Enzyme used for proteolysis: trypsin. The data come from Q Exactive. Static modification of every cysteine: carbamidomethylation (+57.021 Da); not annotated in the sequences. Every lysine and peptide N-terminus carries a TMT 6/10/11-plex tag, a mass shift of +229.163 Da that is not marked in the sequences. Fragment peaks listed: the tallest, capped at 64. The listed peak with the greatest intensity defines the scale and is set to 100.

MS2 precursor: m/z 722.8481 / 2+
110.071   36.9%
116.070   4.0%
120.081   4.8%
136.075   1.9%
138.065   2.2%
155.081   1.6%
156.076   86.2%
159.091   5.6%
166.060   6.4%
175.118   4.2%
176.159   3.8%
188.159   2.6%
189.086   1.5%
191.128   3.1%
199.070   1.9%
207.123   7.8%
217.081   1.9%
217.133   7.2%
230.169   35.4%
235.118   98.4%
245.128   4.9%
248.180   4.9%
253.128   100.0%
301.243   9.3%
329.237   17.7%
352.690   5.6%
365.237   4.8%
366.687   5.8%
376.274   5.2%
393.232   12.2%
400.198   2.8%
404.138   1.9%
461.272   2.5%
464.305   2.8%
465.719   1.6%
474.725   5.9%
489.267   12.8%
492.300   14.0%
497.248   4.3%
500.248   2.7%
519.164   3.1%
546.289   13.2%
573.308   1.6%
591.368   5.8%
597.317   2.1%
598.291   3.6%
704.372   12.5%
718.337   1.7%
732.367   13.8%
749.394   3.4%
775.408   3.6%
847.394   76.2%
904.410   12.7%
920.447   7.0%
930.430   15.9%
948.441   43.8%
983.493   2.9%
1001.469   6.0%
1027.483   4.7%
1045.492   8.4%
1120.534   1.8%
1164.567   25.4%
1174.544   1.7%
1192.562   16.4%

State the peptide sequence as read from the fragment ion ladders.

From precursor m/z 722.8481 and charge 2+, the neutral mass comes to 1443.682 Da.

y series | from C-terminus | start H2O + H+ (19.018):
y1 156.076: +137.058 = H
y2 253.128: +97.052 = P
y3 400.198: +147.070 = F
y4 497.248: +97.050 = P
y5 598.291: +101.043 = T
Last y ion to MH+: 846.40 = a gap (residues unknown)

b series, N-terminal residue first, counted from a proton (1.007):
b1 329.237: +328.230 = V with the terminal +229.16
b2 489.267: +160.030 = C(+57.02)
b3 546.289: +57.022 = G
b4 732.367: +186.078 = W
b5 847.394: +115.027 = D
b6 948.441: +101.047 = T
b7 1045.492: +97.051 = P
b8 1192.562: +147.070 = F
The last b ion falls 234.12 short of MH+ minus water, which corresponds to possibly A + Y, or F + S, or H + P (order not shown)

Peptide: VCGWDTPFPH | calculated mass: 1443.681 Da.

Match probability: 99%
Fragment assignments:
110.07: immonium H
120.08: immonium F
138.07: y1-H2O+
156.08: y1+
159.09: immonium W
189.09: internal DT-CO
199.07: internal DT-H2O
217.08: internal DT
217.13: internal PF-CO
230.17: whole tag
235.12: y2-H2O+
245.13: internal PF
253.13: y2+
301.24: a1+
329.24: b1+
400.20: y3+
404.14: internal CGW
461.27: a2+
489.27: b2+
497.25: y4+
519.16: internal CGWD
546.29: b3+
598.29: y5+
704.37: a4+
732.37: b4+
847.39: b5+
920.45: a6+
930.43: b6-H2O+
948.44: b6+
1027.48: b7-H2O+
1045.49: b7+
1164.57: a8+
1174.54: b8-H2O+
1192.56: b8+